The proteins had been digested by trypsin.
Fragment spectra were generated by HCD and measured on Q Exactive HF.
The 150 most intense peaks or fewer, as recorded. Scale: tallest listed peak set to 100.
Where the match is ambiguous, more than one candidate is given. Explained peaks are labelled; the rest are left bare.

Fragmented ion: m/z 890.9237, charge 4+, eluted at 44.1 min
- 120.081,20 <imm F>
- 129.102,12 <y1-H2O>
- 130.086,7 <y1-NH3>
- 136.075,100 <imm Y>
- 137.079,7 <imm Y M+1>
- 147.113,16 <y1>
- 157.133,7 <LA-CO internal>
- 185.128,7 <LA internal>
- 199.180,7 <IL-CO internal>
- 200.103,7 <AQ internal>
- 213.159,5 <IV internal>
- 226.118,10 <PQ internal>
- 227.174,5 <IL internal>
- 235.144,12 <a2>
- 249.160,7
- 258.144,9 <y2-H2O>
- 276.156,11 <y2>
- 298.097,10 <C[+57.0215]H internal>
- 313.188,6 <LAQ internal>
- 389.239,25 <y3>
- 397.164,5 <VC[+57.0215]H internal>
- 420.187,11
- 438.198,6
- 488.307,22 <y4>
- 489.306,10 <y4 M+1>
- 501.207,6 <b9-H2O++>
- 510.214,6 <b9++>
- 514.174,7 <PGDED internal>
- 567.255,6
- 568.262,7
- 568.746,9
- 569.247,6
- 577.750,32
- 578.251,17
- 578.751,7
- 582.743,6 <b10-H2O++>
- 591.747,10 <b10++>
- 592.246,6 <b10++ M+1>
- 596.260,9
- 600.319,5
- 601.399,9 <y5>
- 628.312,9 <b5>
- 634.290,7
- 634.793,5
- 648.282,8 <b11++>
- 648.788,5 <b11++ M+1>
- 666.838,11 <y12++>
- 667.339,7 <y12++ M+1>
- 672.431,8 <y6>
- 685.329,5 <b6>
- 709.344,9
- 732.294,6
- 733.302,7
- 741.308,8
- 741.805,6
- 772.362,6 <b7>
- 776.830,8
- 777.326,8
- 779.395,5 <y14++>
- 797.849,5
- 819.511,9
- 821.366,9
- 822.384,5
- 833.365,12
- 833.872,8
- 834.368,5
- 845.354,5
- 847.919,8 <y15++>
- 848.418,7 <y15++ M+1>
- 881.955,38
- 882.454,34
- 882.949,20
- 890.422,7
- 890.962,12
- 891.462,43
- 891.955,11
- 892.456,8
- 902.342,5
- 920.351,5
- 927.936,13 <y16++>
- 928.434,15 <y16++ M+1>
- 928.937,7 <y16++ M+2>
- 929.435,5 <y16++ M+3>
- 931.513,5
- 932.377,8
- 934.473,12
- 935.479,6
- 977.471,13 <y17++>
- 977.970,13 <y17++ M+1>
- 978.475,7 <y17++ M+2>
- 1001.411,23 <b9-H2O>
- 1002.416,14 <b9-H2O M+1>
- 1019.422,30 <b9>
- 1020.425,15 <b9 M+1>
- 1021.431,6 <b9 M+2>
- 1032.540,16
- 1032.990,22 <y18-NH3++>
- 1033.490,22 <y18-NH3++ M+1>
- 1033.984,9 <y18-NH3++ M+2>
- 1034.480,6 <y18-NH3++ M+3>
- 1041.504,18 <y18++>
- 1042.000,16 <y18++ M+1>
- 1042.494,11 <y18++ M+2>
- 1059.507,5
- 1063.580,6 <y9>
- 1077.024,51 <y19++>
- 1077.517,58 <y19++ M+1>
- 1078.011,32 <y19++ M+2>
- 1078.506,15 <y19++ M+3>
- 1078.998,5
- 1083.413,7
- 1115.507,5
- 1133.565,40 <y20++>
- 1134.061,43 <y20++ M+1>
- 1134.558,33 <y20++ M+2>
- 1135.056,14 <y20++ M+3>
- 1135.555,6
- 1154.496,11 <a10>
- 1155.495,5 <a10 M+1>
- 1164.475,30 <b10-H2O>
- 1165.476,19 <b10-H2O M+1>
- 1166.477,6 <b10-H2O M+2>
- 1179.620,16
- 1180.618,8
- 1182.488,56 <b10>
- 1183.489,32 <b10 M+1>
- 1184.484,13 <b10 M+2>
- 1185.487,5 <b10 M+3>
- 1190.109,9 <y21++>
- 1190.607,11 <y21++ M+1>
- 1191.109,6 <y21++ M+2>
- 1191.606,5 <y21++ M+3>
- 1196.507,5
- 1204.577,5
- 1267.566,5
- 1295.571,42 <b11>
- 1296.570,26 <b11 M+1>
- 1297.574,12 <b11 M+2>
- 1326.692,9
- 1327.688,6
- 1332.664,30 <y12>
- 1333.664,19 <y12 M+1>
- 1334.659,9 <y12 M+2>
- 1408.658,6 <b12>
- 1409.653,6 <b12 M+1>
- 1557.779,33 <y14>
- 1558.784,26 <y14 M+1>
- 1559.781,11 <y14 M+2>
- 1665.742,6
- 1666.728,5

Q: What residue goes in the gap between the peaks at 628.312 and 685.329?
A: With a residue mass of 57.021, glycine (G) matches the gap of 57.017.

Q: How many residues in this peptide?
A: Its length is 31 residues.

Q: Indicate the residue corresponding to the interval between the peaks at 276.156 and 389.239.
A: A difference of 113.083 is observed; it matches leucine or isoleucine (L/I), residue mass 113.084.

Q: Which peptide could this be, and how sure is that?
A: VYDLHGSC[+57.0215]SYILAQVC[+57.0215]HPQPGDEDFAIVLEK
P(correct): 99%
Other possibilities: none